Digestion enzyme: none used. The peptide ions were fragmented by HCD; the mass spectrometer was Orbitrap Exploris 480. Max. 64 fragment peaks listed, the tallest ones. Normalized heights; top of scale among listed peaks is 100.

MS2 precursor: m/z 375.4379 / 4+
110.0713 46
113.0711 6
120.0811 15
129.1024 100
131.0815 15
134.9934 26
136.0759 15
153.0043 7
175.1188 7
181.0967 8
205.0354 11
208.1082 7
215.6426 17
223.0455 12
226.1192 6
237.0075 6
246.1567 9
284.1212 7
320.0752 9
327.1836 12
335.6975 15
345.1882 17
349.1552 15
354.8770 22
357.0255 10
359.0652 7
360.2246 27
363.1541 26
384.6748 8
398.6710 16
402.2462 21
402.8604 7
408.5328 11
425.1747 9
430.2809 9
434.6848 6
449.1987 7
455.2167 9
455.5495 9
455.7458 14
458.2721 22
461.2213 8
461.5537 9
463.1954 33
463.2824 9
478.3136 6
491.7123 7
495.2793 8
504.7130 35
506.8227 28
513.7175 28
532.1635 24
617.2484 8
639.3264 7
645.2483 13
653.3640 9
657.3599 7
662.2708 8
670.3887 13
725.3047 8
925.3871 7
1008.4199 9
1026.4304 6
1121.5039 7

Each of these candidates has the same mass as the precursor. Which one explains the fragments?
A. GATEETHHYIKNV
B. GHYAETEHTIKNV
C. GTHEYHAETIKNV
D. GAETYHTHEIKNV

Best fit: C
Matched b and y ions by option: 5 for A, 6 for B, 10 for C and 5 for D.

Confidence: confident, 99%
Assigned peaks: 110.0713 -> imm(H); 131.0815 -> a2+; 136.0759 -> imm(Y); 360.2246 -> y3+; 363.1541 -> b6++; 398.6710 -> b7++; 425.1747 -> b4+; 461.2213 -> b12+++; 461.5537 -> b12+++ isotope; 463.1954 -> b8++; 504.7130 -> b9-H2O++; 513.7175 -> b9++; 725.3047 -> b6+; 925.3871 -> b8+; 1008.4199 -> b9-H2O+; 1026.4304 -> b9+; 1121.5039 -> b10-H2O+